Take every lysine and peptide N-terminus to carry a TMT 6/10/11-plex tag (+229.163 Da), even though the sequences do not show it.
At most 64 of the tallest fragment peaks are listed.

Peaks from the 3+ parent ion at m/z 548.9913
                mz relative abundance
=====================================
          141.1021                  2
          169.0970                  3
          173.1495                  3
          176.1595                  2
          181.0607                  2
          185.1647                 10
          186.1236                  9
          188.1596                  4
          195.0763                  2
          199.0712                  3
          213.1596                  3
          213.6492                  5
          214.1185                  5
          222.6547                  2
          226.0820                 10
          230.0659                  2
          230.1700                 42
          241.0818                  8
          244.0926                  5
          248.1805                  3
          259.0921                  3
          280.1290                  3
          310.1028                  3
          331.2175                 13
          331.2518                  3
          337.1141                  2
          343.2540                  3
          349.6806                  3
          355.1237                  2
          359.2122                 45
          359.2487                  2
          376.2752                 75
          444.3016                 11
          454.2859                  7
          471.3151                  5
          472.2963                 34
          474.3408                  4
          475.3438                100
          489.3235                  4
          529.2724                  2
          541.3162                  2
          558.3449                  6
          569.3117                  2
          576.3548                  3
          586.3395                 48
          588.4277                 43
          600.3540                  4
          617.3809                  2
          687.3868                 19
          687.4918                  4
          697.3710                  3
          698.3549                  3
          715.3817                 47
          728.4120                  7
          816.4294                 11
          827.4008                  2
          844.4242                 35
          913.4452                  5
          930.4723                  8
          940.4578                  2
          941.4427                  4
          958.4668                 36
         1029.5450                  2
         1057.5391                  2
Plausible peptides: {"LQEQIVEAEK": "95%"}
Elemental formula: C67[13C]8H127N15[15N]2O23
Calculated mass: 1643.9500 Da
Precursor mass error: +1.3 ppm
Bonds covered: 6 of 9
Taxon: Pisum sativum
Order not shown by the fragments: I5-E7, A8-E9
Fragment matches: 376.2752 [y1], 576.3548 [y3], 343.2540 [b1], 471.3151 [b2], 600.3540 [b3], 728.4120 [b4], 359.2487 [y1-NH3], 558.3449 [y3-H2O], 687.3868 [y4-H2O], 454.2859 [b2-NH3], 230.1700 [whole tag]

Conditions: The biological material was derived from Lathyrus oleraceus subsp. oleraceus. Conditions of this sample: material: seed protein isolate. The peptides result from digestion with trypsin. Acquired on Q Exactive with HCD.